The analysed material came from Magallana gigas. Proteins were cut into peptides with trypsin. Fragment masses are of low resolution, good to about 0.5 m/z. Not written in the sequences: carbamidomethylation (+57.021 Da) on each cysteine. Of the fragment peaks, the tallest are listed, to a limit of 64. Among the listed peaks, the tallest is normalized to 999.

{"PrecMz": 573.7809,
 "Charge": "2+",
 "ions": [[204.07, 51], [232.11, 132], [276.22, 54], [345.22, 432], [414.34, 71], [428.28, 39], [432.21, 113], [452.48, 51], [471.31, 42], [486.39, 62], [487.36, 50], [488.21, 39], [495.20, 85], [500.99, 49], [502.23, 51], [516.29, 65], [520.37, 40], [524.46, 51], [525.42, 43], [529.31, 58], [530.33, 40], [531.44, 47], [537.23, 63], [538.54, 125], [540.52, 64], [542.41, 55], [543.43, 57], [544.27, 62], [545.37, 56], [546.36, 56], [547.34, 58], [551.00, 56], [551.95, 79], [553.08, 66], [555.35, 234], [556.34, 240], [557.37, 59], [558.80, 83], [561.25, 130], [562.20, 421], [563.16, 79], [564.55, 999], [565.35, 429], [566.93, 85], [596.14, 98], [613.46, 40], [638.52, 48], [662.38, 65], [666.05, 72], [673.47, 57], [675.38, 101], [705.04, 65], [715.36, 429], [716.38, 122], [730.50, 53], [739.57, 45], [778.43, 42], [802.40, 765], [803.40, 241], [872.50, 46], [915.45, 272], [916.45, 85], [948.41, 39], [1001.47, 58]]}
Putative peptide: CAISPENVTR - 0.98
Elemental formula: C46H79N15O17S
Theoretical neutral mass: 1145.5499 Da
Intensity explained: 48%
Neutral mass: 1145.547 Da
Fragment assignments: {"a2": 204.07, "b2": 232.11, "y2": 276.22, "b3": 345.22, "b4": 432.21, "y4-H2O": 471.31, "b5": 529.31, "p-H2O²⁺": 564.55, "y6": 715.36, "y6 13C": 716.38, "y7": 802.40, "y7 13C": 803.40, "y8": 915.45, "y8 13C": 916.45}